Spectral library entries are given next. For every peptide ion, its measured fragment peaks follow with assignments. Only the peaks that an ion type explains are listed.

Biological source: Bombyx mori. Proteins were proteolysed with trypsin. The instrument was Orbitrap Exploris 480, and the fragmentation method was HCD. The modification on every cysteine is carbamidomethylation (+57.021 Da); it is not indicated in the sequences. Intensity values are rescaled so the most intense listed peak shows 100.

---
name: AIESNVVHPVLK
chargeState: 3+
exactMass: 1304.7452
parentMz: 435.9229
productMz: [147.113, 157.134, 169.134, 185.129, 189.087, 197.129, 199.072, 202.083, 215.140, 217.082, 235.120, 237.136, 242.186, 243.135, 260.198, 301.151, 310.214, 313.115, 331.125, 334.190, 359.265, 430.195, 447.273, 456.319, 552.320, 593.379, 692.448, 791.515, 905.558, 992.599]
int: [29, 100, 5, 16, 6, 9, 8, 12, 5, 4, 6, 5, 2, 3, 15, 5, 5, 12, 8, 3, 3, 4, 3, 38, 3, 14, 18, 7, 4, 3]
ann: ["y1", "a2", "internal-PV-CO", "b2", "internal-ES-CO", "internal-PV", "internal-ES-H2O", "internal-SN", "internal-IE-CO", "internal-ES", "internal-HP", "internal-VH", "y2-H2O", "internal-IE", "y2", "internal-SNV", "internal-PVL", "internal-ESN-H2O", "internal-ESN", "internal-VHP", "y3", "internal-ESNV", "internal-HPVL", "y4", "y10-H2O++", "y5", "y6", "y7", "y8", "y9"]
Certainty: secure

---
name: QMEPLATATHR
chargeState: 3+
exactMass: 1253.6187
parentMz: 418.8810
productMz: [158.093, 175.119, 242.096, 243.080, 293.160, 312.178, 371.138, 413.227, 433.749, 468.192, 484.264, 581.274, 585.311, 638.331, 656.349, 769.426]
int: [32, 100, 6, 3, 3, 5, 10, 15, 3, 6, 16, 6, 19, 6, 24, 7]
ann: ["y1-NH3", "y1", "b2-H2O", "b2-NH3", "y5++", "y2", "b3-H2O", "y3", "y8++", "b4-H2O", "y4", "b5-H2O", "y5", "y6-H2O", "y6", "y7"]
Certainty: secure

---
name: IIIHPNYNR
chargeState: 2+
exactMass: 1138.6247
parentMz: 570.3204
productMz: [136.076, 175.120, 199.181, 227.176, 332.165, 364.235, 400.694, 566.268, 646.296, 663.323, 800.382, 913.468]
int: [23, 11, 30, 23, 5, 4, 18, 5, 8, 100, 28, 26]
ann: ["immonium Y", "y1", "a2", "b2", "y5++", "internal-IIH", "y6++", "y4", "y5-NH3", "y5", "y6", "y7"]
Certainty: secure

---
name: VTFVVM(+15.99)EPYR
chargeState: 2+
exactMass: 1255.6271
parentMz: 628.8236
productMz: [136.076, 158.093, 173.129, 175.120, 183.113, 201.124, 330.183, 348.194, 435.238, 647.316, 711.315, 746.385, 810.385, 845.451, 909.456, 992.520, 1056.522]
int: [86, 44, 62, 100, 39, 48, 46, 28, 38, 29, 52, 79, 91, 47, 60, 77, 39]
ann: ["immonium Y", "y1-NH3", "a2", "y1", "b2-H2O", "b2", "b3-H2O", "b3", "y3", "y5-CH4SO", "y5", "y6-CH4SO", "y6", "y7-CH4SO", "y7", "y8-CH4SO", "y8"]
Certainty: secure

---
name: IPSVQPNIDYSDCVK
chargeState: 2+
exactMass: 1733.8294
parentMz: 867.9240
productMz: [157.097, 159.113, 167.082, 183.150, 185.093, 187.108, 211.145, 212.104, 228.135, 246.181, 266.151, 280.166, 284.161, 298.177, 315.168, 325.189, 369.251, 379.235, 397.246, 406.213, 412.220, 440.215, 497.313, 521.240, 525.305, 603.278, 605.775, 608.272, 660.802, 736.408, 771.338, 802.866, 811.383, 886.364, 964.515, 999.450, 1113.491, 1192.535, 1193.522, 1210.545, 1320.598, 1321.579, 1329.646, 1338.606, 1437.666, 1507.686, 1524.707, 1621.763]
int: [4, 5, 5, 10, 14, 4, 12, 3, 5, 4, 13, 8, 15, 13, 3, 2, 9, 8, 8, 9, 35, 4, 4, 4, 17, 2, 6, 10, 5, 3, 17, 4, 13, 15, 4, 6, 6, 4, 4, 100, 5, 19, 2, 7, 4, 2, 12, 3]
ann: ["internal-PS-CO", "internal-SV-CO", "internal-PS-H2O", "a2", "internal-PS", "internal-SV", "b2", "internal-PN", "internal-VQ", "y2", "internal-PSV-H2O", "b3-H2O", "internal-PSV", "b3", "internal-SVQ", "internal-VQP", "a4", "b4-H2O", "b4", "y3", "internal-PSVQ", "internal-PNID", "a5", "y4", "b5", "internal-PNIDY", "y10++", "y5", "y11-H2O++", "b7", "y6", "y14-NH3++", "y14++", "y7", "b9", "y8", "y9", "y10-H2O", "y10-NH3", "y10", "y11-H2O", "y11-NH3", "b12", "y11", "y12", "y13-NH3", "y13", "y14"]
Certainty: secure

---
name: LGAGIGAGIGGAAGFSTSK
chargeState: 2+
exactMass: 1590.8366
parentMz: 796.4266
productMz: [171.113, 186.088, 228.136, 234.146, 242.150, 271.177, 299.172, 335.193, 384.262, 412.256, 422.227, 451.268, 522.308, 579.328, 597.340, 626.316, 697.355, 768.392, 787.424, 825.413, 882.434, 995.522, 1052.540, 1123.579, 1162.585, 1180.599, 1293.693]
int: [23, 12, 9, 9, 13, 42, 67, 8, 53, 10, 19, 8, 11, 11, 9, 22, 22, 12, 10, 22, 97, 20, 66, 28, 7, 100, 9]
ann: ["b2", "internal-GAG", "internal-GIG", "y2", "b3", "a4", "b4", "y3", "a5", "b5", "y4", "b6-H2O", "b7-H2O", "b8-H2O", "b8", "y6", "y7", "y8", "precursor-H2O++", "y9", "y10", "y11", "y12", "y13", "y14-H2O", "y14", "y15"]
Certainty: secure